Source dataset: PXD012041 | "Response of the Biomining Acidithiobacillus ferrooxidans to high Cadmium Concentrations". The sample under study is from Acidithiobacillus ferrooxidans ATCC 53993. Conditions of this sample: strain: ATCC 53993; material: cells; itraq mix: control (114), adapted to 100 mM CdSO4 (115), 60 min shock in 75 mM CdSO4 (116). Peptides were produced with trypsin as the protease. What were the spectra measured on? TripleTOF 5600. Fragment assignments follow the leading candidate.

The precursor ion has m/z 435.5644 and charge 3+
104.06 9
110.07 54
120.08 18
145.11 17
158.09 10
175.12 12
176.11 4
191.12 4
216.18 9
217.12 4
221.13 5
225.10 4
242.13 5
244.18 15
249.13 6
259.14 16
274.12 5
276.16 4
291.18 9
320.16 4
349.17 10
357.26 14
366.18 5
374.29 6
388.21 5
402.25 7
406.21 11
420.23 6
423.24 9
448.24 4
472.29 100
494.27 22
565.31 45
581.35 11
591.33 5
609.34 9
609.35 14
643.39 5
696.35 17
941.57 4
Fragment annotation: imm(M) at 104.06, imm(H) at 110.07, imm(F) at 120.08, tag ion at 145.11, y1-17 at 158.09, y1 at 175.12, a1 at 216.18, b1 at 244.18, y2-17 at 259.14, y2 at 276.16, int. AFT at 320.16, b2 at 357.26, y3-17 at 406.21, y3 at 423.24, b3 at 472.29, y4 at 494.27, y5 at 565.31, a4 at 581.35, b4-18 at 591.33, b4 at 609.35, y6 at 696.35
Ranking:
1) (itraq4)-VLDHMAAFTR: almost certain
Modified residues: an iTRAQ 4-plex tag on the N-terminus | Calculated monoisotopic mass: 1303.6829 Da | Precursor error: -8.8 ppm | Intensity explained: 80% | Bonds covered: 9 of 9 | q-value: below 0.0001 | Protein: Glucose-6-phosphate isomerase (pgi, B7J9B5) | Position in protein: 121-130 | Precursor neutral mass: 1303.671 Da | Stretches of unproven order: none